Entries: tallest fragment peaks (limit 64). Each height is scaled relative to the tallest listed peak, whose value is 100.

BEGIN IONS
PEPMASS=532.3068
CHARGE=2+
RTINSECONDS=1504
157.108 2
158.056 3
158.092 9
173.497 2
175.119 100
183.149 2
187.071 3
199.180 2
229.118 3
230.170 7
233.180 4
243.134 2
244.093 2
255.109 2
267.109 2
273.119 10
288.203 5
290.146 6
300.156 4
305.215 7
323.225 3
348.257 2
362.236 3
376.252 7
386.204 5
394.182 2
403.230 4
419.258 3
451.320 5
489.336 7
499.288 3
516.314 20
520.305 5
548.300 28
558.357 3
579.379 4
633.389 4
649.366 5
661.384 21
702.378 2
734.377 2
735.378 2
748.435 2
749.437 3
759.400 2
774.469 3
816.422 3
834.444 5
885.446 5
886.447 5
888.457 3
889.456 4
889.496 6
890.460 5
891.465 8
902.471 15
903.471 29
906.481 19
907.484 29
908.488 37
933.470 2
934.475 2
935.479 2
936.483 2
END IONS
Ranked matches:
1) [TMTpro]-GGELLDR | firm, 99%
Modified residues: a TMTpro tag on the N-terminus
Formula: C39[13C]7H79N11[15N]2O15
Theoretical neutral mass: 1062.5994 Da
Precursor mass error: -0.3 ppm
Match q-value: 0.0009
Ion assignments: 157.108 = y1-H2O | 158.092 = y1-NH3 | 175.119 = y1 | 187.071 = internal-GE | 229.118 = internal-LD | 243.134 = internal-EL | 273.119 = y2-NH3 | 290.146 = y2 | 300.156 = internal-GEL | 305.215 = cleaved tag | 362.236 = b1 | 386.204 = y3-NH3 | 403.230 = y3 | 419.258 = b2 | 499.288 = y4-NH3 | 516.314 = y4 | 520.305 = a3 | 548.300 = b3 | 633.389 = a4 | 661.384 = b4 | 702.378 = y6 | 774.469 = b5 | 889.496 = b6

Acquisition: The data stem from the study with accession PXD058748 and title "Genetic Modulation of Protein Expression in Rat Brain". The sample under study is from Rattus norvegicus. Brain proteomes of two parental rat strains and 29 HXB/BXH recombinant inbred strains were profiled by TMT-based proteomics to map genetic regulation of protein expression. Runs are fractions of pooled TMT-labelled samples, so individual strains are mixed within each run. Sample conditions: material: whole brain. Proteolysis: trypsin. MS instrument: Orbitrap Fusion | fragmentation: HCD.